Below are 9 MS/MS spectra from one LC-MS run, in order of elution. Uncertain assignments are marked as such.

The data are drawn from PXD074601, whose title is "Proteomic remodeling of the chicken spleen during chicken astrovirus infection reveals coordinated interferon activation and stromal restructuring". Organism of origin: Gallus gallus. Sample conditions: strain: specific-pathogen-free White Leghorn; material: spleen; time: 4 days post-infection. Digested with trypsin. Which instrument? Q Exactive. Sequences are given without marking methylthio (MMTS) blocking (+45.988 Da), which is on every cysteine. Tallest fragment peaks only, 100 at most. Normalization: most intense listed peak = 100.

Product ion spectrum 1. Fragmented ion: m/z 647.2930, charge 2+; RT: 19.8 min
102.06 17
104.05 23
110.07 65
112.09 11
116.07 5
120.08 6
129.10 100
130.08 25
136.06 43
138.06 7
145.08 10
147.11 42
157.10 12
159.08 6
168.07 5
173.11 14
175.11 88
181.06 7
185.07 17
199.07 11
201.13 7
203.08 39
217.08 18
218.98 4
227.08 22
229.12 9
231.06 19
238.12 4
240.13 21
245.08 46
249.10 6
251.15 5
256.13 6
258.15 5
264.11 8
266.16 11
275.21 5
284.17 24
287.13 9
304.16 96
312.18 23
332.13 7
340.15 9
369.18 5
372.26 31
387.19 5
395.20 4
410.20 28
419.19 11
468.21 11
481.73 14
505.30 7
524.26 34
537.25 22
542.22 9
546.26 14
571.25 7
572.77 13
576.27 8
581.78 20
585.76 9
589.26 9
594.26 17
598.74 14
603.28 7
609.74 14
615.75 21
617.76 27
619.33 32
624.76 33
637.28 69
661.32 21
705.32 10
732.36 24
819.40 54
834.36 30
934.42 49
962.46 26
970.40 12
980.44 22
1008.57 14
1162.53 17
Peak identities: imm E = 102.06 | imm M = 104.05 | imm H = 110.07 | y1-H2O = 129.10 | y1-NH3 = 130.08 | b2-H2O = 185.07 | y2-H2O = 266.16 | y2 = 284.17 | b3 = 332.13 | y3-H2O = 395.20 | y7 2+ = 481.73 | y8-H2O 2+ = 537.25 | y8 2+ = 546.26 | b5-H2O = 571.25 | y9-H2O 2+ = 572.77 | y4 = 576.27 | y9 2+ = 581.78 | b5 = 589.26 | y5 = 705.32 | y6 = 834.36 | y7 = 962.46 | y9 = 1162.53
Possible identities:
  MAEKEEYEHK (99%)
Elemental formula: C55H84N14O20S
Calculated monoisotopic mass: 1292.5707 Da
Cleavages seen: 7 of 9
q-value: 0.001
Specificity: one end was not made by the enzyme

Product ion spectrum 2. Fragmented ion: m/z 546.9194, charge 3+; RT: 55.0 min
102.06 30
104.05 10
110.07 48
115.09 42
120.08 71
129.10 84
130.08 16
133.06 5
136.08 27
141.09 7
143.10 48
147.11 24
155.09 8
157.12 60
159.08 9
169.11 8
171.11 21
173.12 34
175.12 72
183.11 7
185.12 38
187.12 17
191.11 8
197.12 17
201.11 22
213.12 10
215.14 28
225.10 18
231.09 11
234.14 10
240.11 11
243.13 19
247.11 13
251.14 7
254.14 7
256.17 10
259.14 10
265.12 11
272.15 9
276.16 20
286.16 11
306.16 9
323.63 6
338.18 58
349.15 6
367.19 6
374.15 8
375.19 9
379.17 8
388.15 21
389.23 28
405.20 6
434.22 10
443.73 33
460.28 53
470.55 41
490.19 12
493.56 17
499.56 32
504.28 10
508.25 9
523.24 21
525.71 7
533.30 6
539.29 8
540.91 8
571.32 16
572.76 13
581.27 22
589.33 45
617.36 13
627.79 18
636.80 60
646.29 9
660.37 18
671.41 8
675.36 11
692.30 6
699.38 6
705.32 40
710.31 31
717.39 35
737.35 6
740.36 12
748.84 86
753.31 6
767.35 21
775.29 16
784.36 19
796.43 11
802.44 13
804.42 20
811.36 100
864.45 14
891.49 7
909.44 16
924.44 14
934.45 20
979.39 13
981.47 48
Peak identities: imm H = 110.07 | a2 = 115.09 | imm F = 120.08 | y1 = 175.12 | y2-NH3 = 259.14 | y2 = 276.16 | y5-H2O 2+ = 286.16 | b7 2+ = 388.15 | y4 = 460.28 | y12 3+ = 470.55 | b9 2+ = 490.19 | y13 3+ = 499.56 | y9 2+ = 508.25 | y14 3+ = 523.24 | b10 2+ = 525.71 | precursor-H2O 3+ = 540.91 | y5-H2O = 571.32 | y10 2+ = 572.76 | y5 = 589.33 | y11-H2O 2+ = 627.79 | y11 2+ = 636.80 | y6 = 660.37 | y7-H2O = 699.38 | y12 2+ = 705.32 | y7 = 717.39 | y13 2+ = 748.84 | b7 = 775.29 | y14 2+ = 784.36 | y8 = 864.45 | b9 = 979.39
Possible identities:
  AASHQEEFGAEALTR + a sodium ion in place of a proton (+21.982 Da) (site open) (90%)
Protein's organism: Gallus gallus

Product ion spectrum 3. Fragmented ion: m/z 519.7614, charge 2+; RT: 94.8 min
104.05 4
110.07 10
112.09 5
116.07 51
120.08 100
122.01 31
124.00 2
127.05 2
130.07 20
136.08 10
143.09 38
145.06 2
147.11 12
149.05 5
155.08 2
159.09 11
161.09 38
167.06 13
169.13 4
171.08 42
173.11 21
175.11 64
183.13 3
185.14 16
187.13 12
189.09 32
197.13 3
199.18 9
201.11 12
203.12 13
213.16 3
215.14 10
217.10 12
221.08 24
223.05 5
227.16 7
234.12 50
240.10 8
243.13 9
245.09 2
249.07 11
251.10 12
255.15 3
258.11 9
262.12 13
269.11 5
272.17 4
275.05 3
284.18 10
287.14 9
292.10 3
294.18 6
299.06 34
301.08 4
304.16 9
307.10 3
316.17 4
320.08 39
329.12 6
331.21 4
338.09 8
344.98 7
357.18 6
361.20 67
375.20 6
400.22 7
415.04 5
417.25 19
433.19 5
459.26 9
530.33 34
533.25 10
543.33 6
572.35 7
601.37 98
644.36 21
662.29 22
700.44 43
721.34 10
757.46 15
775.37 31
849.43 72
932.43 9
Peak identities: imm R-NH3 = 112.09 | a2 = 161.09 | b2 = 189.09 | y2-NH3 = 287.14 | y2 = 304.16 | y3-NH3 = 400.22 | y3 = 417.25 | int. CVAL = 433.19 | y4 = 530.33 | y5 = 601.37 | y6 = 700.44 | y7 = 849.43
Possible identities:
  STCVALLER isolated at M+1 (99%)
Elemental formula: C42H76N12O14S2
Calculated monoisotopic mass: 1036.5045 Da
Cleavages seen: 6 of 8
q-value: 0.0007

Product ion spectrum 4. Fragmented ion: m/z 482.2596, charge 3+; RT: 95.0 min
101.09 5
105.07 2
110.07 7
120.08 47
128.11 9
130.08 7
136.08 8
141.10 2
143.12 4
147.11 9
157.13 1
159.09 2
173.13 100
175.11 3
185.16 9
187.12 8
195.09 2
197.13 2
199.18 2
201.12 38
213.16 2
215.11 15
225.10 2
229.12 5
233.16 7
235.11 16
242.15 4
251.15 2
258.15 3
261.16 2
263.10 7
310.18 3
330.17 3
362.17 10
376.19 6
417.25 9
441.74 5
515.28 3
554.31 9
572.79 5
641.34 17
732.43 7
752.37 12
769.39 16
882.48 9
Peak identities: imm H = 110.07 | imm F = 120.08 | y1 = 147.11 | a2 = 173.13 | int. HG = 195.09 | b2 = 201.12 | int. IV = 213.16 | int. SH = 225.10 | int. FI-CO = 233.16 | int. DF-CO = 235.11 | int. IQ = 242.15 | int. FI = 261.16 | int. DF = 263.10 | int. VDF = 362.17 | y4 = 417.25 | y8 2+ = 441.74 | y9 2+ = 515.28 | y5 = 554.31 | y10 2+ = 572.79 | y6 = 641.34 | y7-NH3 = 752.37 | y7 = 769.39 | y8 = 882.48
Possible identities:
  SIVDFIQSHGNVK isolated at M+1 (99%)
Elemental formula: C64H102N18O20
Calculated monoisotopic mass: 1442.7518 Da
Cleavages seen: 9 of 12
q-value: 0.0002
Protein's organism: Gallus gallus

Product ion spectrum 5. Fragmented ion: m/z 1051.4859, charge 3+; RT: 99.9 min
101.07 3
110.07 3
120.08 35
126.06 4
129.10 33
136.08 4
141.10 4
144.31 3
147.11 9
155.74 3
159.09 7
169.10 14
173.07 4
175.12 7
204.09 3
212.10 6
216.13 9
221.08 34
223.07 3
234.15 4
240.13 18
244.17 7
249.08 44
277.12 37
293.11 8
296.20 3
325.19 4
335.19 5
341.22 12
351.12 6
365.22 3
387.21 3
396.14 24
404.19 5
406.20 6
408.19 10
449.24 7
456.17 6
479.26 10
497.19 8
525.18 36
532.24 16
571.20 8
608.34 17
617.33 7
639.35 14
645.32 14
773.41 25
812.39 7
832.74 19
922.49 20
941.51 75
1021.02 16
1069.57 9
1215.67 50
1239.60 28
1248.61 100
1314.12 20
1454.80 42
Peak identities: imm Q = 101.07 | imm F = 120.08 | y1-H2O = 129.10 | int. PA-CO = 141.10 | y1 = 147.11 | int. PA = 169.10 | int. PN = 212.10 | y2-H2O = 216.13 | a2 = 221.08 | y2 = 234.15 | int. FE = 277.12 | int. PVQ = 325.19 | y3 = 335.19 | y7 2+ = 387.21 | b3 = 396.14 | y4 = 449.24 | int. PNEN(deam) = 456.17 | a4 = 497.19 | b4 = 525.18 | int. PNEN(deam)D = 571.20 | y7 = 773.41 | y9 = 941.51 | y19 2+ = 1021.02 | y23-H2O 2+ = 1239.60 | y23 2+ = 1248.61 | y24 2+ = 1314.12
Possible identities:
  CVFEMPNEN(deam)DKLNDIDASKPAPVQNTSK isolated at M+1 (50%)
  CVFEMPN(deam)ENDKLNDIDASKPAPVQNTSK isolated at M+1 (20%)
  CVFEMPNENDKLN(deam)DIDASKPAPVQNTSK isolated at M+1 (15%)
Protein's organism: Gallus gallus

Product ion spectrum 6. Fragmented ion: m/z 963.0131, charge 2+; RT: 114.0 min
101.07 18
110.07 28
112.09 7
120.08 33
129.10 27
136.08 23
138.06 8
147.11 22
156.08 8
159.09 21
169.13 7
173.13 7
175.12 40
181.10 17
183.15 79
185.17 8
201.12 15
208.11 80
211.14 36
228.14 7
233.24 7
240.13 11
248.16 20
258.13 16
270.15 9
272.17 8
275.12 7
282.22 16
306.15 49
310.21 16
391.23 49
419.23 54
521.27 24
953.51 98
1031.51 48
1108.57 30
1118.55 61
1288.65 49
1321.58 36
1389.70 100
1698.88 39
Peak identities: a1 = 101.07 | y1-H2O = 129.10 | y1 = 147.11 | imm W = 159.09 | int. VT-CO = 173.13 | int. PL-CO = 183.15 | int. VT = 201.12 | b2-H2O = 208.11 | int. PL = 211.14 | y2 = 248.16 | b3-NH3 = 306.15 | int. PLV = 310.21 | b4-NH3 = 419.23 | y4 = 521.27 | precursor-H2O 2+ = 953.51 | y9 = 1031.51 | y10 = 1118.55 | y12 = 1288.65 | y13 = 1389.70
Possible identities:
  QPPLVTGISPNEGISWTK isolated at M+1 (90%)
Elemental formula: C87H138N22O27
Calculated monoisotopic mass: 1923.0102 Da
Cleavages seen: 7 of 17
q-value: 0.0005

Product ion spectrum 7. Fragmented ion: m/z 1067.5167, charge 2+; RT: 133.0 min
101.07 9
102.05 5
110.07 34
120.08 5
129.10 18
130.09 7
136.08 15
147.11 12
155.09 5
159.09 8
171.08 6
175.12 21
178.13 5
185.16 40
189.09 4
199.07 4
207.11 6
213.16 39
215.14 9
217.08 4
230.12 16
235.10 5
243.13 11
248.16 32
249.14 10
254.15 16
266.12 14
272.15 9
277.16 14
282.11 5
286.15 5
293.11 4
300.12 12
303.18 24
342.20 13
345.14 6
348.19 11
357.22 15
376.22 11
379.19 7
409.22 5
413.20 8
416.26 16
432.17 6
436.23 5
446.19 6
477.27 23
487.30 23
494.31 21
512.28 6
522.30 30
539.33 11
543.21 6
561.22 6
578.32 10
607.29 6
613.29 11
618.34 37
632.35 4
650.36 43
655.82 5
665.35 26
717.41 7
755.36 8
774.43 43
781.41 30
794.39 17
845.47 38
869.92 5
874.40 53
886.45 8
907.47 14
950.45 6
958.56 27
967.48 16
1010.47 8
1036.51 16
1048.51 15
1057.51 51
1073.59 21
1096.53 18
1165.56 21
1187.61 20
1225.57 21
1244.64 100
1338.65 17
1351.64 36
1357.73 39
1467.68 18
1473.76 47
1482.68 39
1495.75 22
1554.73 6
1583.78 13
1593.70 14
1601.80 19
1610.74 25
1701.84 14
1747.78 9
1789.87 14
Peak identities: imm Q = 101.07 | imm H = 110.07 | y1-NH3 = 130.09 | y1 = 147.11 | imm W = 159.09 | int. ST-H2O = 171.08 | int. ST = 189.09 | int. ES-H2O = 199.07 | b2 = 215.14 | int. ES = 217.08 | y2 = 248.16 | b3-H2O = 254.15 | int. HQ = 266.12 | y3 = 376.22 | int. TGLH = 409.22 | int. GLHQ = 436.23 | int. QMW = 446.19 | y4 = 477.27 | b5 = 522.30 | y5 = 578.32 | b10 2+ = 613.29 | b6-H2O = 632.35 | b6 = 650.36 | y6 = 665.35 | b7 = 781.41 | y7 = 794.39 | b15-H2O 2+ = 869.92 | y14 2+ = 874.40 | y8 = 907.47 | b8-NH3 = 950.45 | b8 = 967.48 | y9 = 1036.51 | precursor-H2O 2+ = 1057.51 | b9 = 1096.53 | y10 = 1165.56 | b10 = 1225.57 | b11 = 1338.65 | y11 = 1351.64 | b12 = 1467.68 | y12 = 1482.68 | b13 = 1554.73 | y13-NH3 = 1593.70 | y13 = 1610.74 | y14 = 1747.78
Possible identities:
  LTGLHQMWEELESTTQTK isolated at M+2 (90%)
Elemental formula: C92H146N24O32S
Calculated monoisotopic mass: 2131.0256 Da
Cleavages seen: 15 of 17
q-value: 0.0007
Protein's organism: Gallus gallus

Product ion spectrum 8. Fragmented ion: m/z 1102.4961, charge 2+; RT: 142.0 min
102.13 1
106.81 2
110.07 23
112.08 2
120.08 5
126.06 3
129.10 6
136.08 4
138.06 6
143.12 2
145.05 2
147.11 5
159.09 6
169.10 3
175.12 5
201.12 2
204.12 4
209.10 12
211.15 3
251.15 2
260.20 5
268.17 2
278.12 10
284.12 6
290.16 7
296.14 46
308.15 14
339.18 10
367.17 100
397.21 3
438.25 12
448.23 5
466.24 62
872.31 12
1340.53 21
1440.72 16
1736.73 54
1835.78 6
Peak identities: imm H = 110.07 | y1-H2O = 129.10 | y1 = 147.11 | int. PA = 169.10 | int. AH = 209.10 | int. LP = 211.15 | y2 = 260.20 | int. AVP = 268.17 | b3-H2O = 278.12 | int. PAD = 284.12 | b3 = 296.14 | a4 = 339.18 | b4 = 367.17 | int. PADL = 397.21 | a5 = 438.25 | b5-H2O = 448.23 | b5 = 466.24 | y7 = 872.31 | y11 = 1340.53 | y15 = 1736.73 | y16 = 1835.78
Possible identities:
  SAHAVPADLPELEGCCQELK isolated at M+2 (90%)
Elemental formula: C91H148N24O31S4
Calculated monoisotopic mass: 2200.9625 Da
Cleavages seen: 7 of 19
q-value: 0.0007
Protein's organism: Gallus gallus

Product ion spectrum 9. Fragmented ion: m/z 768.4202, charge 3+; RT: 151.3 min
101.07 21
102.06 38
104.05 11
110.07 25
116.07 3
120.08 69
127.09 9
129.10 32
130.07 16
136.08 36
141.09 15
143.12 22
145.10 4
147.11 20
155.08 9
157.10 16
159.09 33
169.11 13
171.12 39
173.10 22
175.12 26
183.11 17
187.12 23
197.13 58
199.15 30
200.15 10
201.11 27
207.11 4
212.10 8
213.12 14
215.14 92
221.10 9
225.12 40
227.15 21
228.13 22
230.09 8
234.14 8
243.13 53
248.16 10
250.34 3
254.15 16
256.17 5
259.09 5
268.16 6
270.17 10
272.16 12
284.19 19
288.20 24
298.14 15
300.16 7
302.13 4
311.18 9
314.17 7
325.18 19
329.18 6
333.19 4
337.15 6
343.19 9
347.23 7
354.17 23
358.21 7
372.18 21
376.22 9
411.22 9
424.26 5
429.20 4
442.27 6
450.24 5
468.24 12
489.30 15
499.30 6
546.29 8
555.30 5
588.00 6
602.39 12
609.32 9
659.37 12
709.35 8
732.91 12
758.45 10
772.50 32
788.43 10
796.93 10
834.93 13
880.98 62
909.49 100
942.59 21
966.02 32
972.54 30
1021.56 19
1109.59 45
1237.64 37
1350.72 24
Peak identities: imm Q = 101.07 | a1 = 102.06 | imm H = 110.07 | int. GP-CO = 127.09 | int. GP = 155.08 | y1 = 175.12 | a2 = 215.14 | b2-H2O = 225.12 | b2 = 243.13 | int. EE = 259.09 | int. LGP = 268.16 | y2 = 288.20 | int. PAE = 298.14 | int. ELG = 300.16 | int. AEL = 314.17 | b3-H2O = 354.17 | b3 = 372.18 | int. PAEL = 411.22 | y4 = 546.29 | y9 2+ = 555.30 | y5 = 659.37 | y6 = 758.45 | y13-NH3 2+ = 788.43 | y13 2+ = 796.93 | y15 2+ = 880.98 | y16 2+ = 909.49 | y17 2+ = 966.02 | y8 = 972.54 | y18-H2O 2+ = 1021.56 | y9 = 1109.59 | y10 = 1237.64 | y11 = 1350.72
Possible identities:
  ELELGPAELLQHDVVLEELR isolated at M+1 (90%)
Elemental formula: C102H168N26O34
Calculated monoisotopic mass: 2301.2216 Da
Cleavages seen: 14 of 19
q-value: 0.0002
Protein's organism: Gallus gallus